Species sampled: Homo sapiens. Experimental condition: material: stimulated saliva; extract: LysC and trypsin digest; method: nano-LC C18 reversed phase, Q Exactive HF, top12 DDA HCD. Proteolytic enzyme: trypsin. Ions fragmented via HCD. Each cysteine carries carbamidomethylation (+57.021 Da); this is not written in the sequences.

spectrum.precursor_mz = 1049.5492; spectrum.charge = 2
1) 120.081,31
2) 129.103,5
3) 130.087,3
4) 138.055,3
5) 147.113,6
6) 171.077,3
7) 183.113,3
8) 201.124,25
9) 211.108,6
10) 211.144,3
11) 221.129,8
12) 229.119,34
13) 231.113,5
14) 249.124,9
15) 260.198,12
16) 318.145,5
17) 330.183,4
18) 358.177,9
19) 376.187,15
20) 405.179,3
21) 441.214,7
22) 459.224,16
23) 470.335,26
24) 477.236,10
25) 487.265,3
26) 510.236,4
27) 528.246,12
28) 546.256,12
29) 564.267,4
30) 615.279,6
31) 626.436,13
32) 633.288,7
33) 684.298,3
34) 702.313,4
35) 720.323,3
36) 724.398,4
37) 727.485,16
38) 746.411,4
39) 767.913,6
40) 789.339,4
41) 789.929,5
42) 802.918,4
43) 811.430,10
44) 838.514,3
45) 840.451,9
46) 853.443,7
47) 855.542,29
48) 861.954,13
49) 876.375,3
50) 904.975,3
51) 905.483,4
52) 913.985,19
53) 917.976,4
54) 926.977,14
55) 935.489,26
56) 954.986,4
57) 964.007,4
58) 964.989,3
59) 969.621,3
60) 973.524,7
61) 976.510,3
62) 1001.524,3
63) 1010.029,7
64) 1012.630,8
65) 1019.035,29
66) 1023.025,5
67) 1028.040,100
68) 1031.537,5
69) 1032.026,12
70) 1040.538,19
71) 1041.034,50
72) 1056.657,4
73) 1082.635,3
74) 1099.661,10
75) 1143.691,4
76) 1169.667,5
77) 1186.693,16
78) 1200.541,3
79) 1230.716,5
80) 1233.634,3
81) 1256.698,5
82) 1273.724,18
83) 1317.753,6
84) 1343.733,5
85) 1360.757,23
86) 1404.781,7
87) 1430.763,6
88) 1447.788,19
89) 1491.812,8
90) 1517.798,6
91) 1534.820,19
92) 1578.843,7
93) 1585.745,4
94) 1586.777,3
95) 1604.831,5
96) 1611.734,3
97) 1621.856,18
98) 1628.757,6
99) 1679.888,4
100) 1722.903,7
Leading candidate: EVFTSSSSSSSR[Deamidated]QTRPILK - 0.90; else EVFTSSSSSSSRQ[Deamidated]TRPILK - 0.05
Mods: citrullination on R12
Molecular formula: C88H148N26O33
Theoretical neutral mass: 2097.0702 Da
Intensity explained: 65%
Species: Homo sapiens
Neutral mass: 2097.084 Da
Assigned peaks, taking the likeliest candidate: 120.081 imm(F), 129.103 y1-18, 130.087 y1-17, 147.113 y1, 201.124 a2, 211.108 b2-18, 211.144 internal PI, 221.129 internal FT-28, 229.119 b2, 231.113 internal FT-18, 249.124 internal FT, 260.198 y2, 358.177 b3-18, 376.187 b3, 459.224 b4-18, 470.335 y4, 477.236 b4, 546.256 b5-18, 564.267 b5, 626.436 y5, 633.288 b6-18, 720.323 b7-18, 724.398 y13^2, 727.485 y6, 767.913 y14^2, 802.918 y15-17^2, 811.430 y15^2, 838.514 y7-17, 853.443 y16-17^2, 855.542 y7, 861.954 y16^2, 926.977 y17-17^2, 935.489 y17^2, 976.510 y18-17^2, 1012.630 y8, 1040.538 prec-18^2, 1041.034 prec-17^2, 1082.635 y9-17, 1099.661 y9, 1169.667 y10-17, 1186.693 y10, 1256.698 y11-17, 1273.724 y11, 1343.733 y12-17, 1360.757 y12, 1430.763 y13-17, 1447.788 y13, 1517.798 y14-17, 1534.820 y14, 1604.831 y15-17, 1611.734 b15-17, 1621.856 y15, 1628.757 b15, 1722.903 y16